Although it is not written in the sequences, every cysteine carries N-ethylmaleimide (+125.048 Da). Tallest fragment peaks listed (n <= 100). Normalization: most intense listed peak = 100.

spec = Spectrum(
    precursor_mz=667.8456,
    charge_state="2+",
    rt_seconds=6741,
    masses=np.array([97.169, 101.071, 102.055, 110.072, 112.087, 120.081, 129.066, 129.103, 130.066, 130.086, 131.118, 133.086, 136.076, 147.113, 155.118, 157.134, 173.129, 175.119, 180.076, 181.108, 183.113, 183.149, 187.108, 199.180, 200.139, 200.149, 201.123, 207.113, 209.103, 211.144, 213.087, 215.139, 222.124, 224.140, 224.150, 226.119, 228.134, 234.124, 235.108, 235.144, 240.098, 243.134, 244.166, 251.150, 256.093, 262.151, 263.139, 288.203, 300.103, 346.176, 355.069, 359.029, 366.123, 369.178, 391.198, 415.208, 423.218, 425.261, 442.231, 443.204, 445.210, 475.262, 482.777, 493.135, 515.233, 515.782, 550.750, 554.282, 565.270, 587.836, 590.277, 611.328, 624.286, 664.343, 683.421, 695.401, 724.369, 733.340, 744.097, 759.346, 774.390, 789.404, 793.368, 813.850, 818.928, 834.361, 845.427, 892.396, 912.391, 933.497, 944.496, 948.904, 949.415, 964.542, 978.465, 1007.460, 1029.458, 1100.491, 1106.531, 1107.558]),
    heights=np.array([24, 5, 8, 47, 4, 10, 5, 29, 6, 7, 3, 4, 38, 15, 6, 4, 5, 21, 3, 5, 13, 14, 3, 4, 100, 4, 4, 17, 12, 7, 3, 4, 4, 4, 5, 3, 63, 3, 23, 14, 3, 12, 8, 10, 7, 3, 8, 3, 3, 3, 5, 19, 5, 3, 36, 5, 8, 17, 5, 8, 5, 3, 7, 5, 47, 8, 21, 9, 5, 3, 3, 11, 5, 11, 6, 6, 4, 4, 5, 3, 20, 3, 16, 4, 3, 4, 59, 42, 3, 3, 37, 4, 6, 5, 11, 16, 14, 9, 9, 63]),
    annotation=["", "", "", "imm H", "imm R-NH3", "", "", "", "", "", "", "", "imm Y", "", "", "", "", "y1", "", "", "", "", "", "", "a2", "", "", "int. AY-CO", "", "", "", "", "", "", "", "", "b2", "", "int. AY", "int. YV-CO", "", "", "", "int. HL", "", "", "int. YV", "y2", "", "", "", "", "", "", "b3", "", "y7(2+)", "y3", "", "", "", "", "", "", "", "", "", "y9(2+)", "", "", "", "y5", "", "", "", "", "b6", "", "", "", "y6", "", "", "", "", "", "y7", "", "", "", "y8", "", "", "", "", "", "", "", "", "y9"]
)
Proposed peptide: NIYVAYADHLR
Chance of being right: 0.99
Alternatives: none
Modifications: none
Molecular formula: C61H91N17O17
Calculated mass: 1333.6779 Da
Error: -0.9 ppm
Share of listed intensity explained: 50%
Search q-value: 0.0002
Neutral mass: 1333.677 Da
Order not shown by the fragments: N1-I2, A7-D8

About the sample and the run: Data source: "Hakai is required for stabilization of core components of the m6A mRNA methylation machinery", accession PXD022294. Sample species: Drosophila melanogaster. Sample details: strain: S2R+; material: cells; genotype: control knockdown (lacZ dsRNA). enzyme=trypsin. Instrument: Q Exactive Plus (fragmentation by HCD).